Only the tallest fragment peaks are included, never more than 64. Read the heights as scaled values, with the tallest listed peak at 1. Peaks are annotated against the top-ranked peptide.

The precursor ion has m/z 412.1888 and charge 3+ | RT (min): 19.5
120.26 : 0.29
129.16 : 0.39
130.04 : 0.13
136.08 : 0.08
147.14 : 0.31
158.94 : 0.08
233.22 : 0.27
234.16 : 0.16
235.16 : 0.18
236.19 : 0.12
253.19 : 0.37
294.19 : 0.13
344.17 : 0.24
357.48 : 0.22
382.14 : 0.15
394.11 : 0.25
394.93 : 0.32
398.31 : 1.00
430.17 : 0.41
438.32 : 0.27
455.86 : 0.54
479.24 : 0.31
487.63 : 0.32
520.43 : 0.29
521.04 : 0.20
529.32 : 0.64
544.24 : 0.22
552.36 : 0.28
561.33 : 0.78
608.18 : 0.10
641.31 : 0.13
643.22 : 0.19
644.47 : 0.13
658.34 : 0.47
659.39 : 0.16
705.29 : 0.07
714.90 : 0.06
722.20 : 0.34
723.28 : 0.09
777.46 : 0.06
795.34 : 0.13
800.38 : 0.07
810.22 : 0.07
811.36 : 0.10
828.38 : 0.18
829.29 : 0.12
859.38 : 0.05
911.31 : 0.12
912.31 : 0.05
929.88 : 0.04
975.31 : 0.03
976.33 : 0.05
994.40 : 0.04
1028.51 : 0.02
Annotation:
- 147.14: y1
- 294.19: y2
- 479.24: y4
- 608.18: y5
- 722.20: y6
- 859.38: y7
- 430.17: y7²⁺
- 487.63: y8²⁺
- 561.33: y9²⁺
- 129.16: y1-H2O
- 705.29: y6-NH3
- 552.36: y9-H2O²⁺
- 233.22: a2
- 120.26: imm(F)
- 723.28: y6 iso1
What it could be:
1. IFDHNEANM[+15.9949]K [0.99]
Modifications: oxidation on M9; Calculated mass: 1233.5448 Da; Mass error: -0.2 ppm; Explained intensity: 35%; Cleavages seen: 8 of 9; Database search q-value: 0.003; Measured neutral mass: 1233.545 Da; Order taken from the database: A7-N8

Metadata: Sample source (organism): Danio rerio. Experimental condition: material: extracellular vesicles. Peptides were produced with trypsin as the protease. Acquired on LTQ Orbitrap with HCD. Fragments were measured at unit resolution, so match them within 0.5 m/z.